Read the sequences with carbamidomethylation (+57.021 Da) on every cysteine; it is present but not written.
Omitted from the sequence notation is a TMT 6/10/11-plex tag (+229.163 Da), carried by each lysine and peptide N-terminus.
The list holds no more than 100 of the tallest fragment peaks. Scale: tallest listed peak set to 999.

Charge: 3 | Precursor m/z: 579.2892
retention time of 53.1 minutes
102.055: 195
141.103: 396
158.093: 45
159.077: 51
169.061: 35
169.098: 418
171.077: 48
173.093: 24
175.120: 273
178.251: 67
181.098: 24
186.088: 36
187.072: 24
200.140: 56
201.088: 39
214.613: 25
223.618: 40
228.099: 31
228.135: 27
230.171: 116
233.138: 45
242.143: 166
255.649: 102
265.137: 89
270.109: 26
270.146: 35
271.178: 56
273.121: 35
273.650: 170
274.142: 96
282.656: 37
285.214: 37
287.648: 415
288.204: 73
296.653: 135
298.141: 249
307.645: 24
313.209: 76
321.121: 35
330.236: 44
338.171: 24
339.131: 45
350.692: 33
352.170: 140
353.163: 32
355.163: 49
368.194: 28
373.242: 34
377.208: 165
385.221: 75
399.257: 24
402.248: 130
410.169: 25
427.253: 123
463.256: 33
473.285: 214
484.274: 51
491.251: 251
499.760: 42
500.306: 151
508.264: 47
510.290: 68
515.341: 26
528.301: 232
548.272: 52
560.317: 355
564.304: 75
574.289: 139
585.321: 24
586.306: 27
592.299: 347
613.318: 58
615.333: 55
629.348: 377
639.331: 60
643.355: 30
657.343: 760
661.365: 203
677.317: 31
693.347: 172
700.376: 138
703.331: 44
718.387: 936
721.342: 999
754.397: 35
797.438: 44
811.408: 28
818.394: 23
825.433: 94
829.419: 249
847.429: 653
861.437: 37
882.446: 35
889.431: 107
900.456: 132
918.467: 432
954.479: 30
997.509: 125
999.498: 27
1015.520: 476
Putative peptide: M[Oxidation]NTEPAEGTSANIR
Estimated confidence: almost certain, 99%
Modifications: oxidation on M1 | Mass error: +2.8 ppm | Share of listed intensity explained: 75% | Backbone bonds with an ion: 13 of 13 | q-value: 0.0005 | Source protein: Prokaryotic membrane lipoprotein lipid attachment site profile (Dhaf_1643, B8FPG4) | Protein positions: 118-131 | Taxon: Desulfitobacterium hafniense | Measured neutral mass: 1734.846 Da | Specificity: one end was not made by the enzyme | Order not fixed by the main ion series: none
Fragment assignments:
| m/z | ion |
|---|---|
| 721.342 | b4 |
| 718.387 | y7 |
| 657.343 | b4-64 |
| 847.429 | y8 |
| 1015.520 | y10 |
| 918.467 | y9 |
| 169.098 | int PA |
| 141.103 | int PA-28 |
| 560.317 | y5 |
| 592.299 | b3 |
| 175.120 | y1 |
| 491.251 | b2 |
| 829.419 | y8-18 |
| 298.141 | int EPA |
| 528.301 | b3-64 |
| 473.285 | y4 |
| 661.365 | y6 |
| 102.055 | immonium E |
| 693.347 | a4 |
| 377.208 | b1 |
| 574.289 | b3-18 |
| 700.376 | y7-18 |
| 900.456 | y9-18 |
| 402.248 | y3 |
| 997.509 | y10-18 |
| 427.253 | b2-64 |
| 230.171 | whole tag |
| 889.431 | b6 |
| 825.433 | b6-64 |
| 564.304 | a3 |
| 385.221 | y3-17 |
| 288.204 | y2 |
| 271.178 | y2-17 |
| 200.140 | int NI-28 |
| 159.077 | int GT |
| 355.163 | int PAEG |
| 508.264 | y10(2+) |
| 158.093 | y1-17 |
| 703.331 | b4-18 |
| 201.088 | int AE |
| 861.437 | a6 |
| 186.088 | int AN |
| 273.121 | int SAN |
| 169.061 | int EG-18 |
| 754.397 | b5-64 |
| 350.692 | y7-18(2+) |
| 463.256 | a2 |
| 954.479 | b7-64 |
| 643.355 | y6-18 |
| 228.135 | int NI |
| 173.093 | int AE-28 |
| 187.072 | int EG |
| 818.394 | b5 |

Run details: Source species: Desulfitobacterium hafniense DCB-2. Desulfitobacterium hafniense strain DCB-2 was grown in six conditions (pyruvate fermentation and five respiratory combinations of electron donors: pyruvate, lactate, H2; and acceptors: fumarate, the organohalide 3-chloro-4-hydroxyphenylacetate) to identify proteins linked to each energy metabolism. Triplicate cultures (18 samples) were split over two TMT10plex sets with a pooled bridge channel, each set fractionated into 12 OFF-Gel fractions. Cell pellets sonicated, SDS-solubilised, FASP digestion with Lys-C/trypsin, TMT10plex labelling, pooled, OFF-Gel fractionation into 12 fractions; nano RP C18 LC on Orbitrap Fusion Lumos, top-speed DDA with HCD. Recorded for this sample: strain: DCB-2; material: cells; extract: OFF-Gel peptide fraction; fraction: 02. Peptides were generated by digestion with trypsin. Spectra were recorded on Orbitrap Fusion Lumos using HCD fragmentation.